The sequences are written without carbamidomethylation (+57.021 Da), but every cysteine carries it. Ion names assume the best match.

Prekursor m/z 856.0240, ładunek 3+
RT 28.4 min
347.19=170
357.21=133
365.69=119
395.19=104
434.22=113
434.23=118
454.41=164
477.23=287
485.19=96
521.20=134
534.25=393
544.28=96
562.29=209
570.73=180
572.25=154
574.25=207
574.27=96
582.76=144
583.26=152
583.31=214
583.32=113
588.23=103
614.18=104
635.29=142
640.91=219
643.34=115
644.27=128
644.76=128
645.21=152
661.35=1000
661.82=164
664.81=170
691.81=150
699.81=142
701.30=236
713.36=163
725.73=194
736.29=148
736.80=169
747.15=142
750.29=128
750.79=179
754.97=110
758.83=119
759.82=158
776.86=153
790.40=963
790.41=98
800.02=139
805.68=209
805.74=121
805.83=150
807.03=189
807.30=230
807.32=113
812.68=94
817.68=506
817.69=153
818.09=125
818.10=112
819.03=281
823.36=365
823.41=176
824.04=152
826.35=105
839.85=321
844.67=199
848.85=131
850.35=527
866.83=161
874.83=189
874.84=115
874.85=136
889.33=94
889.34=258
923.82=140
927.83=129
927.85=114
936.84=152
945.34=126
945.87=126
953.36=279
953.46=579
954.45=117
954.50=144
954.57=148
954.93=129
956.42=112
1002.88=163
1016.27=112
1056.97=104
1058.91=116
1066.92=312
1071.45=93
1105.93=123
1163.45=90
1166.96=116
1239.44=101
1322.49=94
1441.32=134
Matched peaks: y3 +EAK at 347.19; y4 +S at 434.22; y5 +Q at 562.29; y6 +V at 661.35; y7 +E at 790.40; y8 +Y at 953.46; y8 2+ at 477.23; y9 2+ +N at 534.25; y11 2+ +FN at 664.81; y13 2+ +DS(ph) at 805.83; y15 2+ +ED at 927.85; b3 +KLD at 357.21; b5 +PE at 583.31; b8 +EED at 956.42; b9 +D at 1071.45; b12 2+ +S(ph)FN at 750.29; b13 2+ +N at 807.30; b15 2+ +YE at 953.36; b16 2+ +V at 1002.88; b17 2+ +Q at 1066.92; y6-H2O at 643.34; y10-NH3 2+ at 582.76; b10-H3PO4 2+ at 570.73; b11-H3PO4 2+ at 644.27; b12-H3PO4 2+ at 701.30; b14-H3PO4 2+ at 839.85; p-H3PO4 3+ at 823.36; p-NH3 3+ at 850.35; PEEE internal at 485.19; NNYE internal at 521.20; y10-NH3 2+ 13C at 583.26; b12 2+ 13C at 750.79
Candidate: KLDPEEEDDS(ph)FNNYEVQSEAK (confidence 0.99)
Mods: phosphorylation on S10
Precursor error: +2.7 ppm
Cleavages seen: 13 of 20
Source protein: Calcineurin-binding protein cabin-1 (CABIN1, Q9Y6J0)
Protein's organism: Homo sapiens

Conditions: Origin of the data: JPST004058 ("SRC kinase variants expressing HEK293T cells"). This one is from Homo sapiens. Conditions of this sample: strain: HEK293T; material: cell lysate; extract: TiO2 phosphopeptide enrichment. The peptides result from digestion with trypsin.